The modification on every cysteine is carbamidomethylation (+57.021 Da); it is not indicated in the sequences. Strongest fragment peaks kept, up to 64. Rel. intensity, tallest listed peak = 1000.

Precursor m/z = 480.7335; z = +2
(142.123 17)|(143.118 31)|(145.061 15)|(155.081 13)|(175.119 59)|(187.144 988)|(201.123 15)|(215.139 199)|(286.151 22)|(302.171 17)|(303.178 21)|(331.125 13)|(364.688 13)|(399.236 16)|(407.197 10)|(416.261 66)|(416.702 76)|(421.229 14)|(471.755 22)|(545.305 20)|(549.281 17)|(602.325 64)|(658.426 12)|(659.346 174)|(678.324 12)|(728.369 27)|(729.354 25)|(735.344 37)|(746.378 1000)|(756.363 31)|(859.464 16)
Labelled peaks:
175.119 → y1
549.281 → y5
678.324 → y6
735.344 → y7
416.702 → y8²⁺
Rank 1: GAPGEGMVSR (very likely)
Modifications: none
Molecular formula: C38H65N13O14S
Source protein: Probable phosphate transport protein mir1 (A0A0F7SRC9)
Residues: 304-313
Protein's organism: Phaffia rhodozyma
Observed mass: 959.452 Da
Residues the ladder does not order: G1-A2, G6-S9

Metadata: Taxonomy: Phaffia rhodozyma. The sample: strain: CBS 6938; genotype: wild type; material: cells; time: 12 h culture; extract: K-ε-GG ubiquitin remnant peptide enrichment. The protease used was trypsin. Precursors were fragmented using HCD; instrument: Q Exactive HF-X.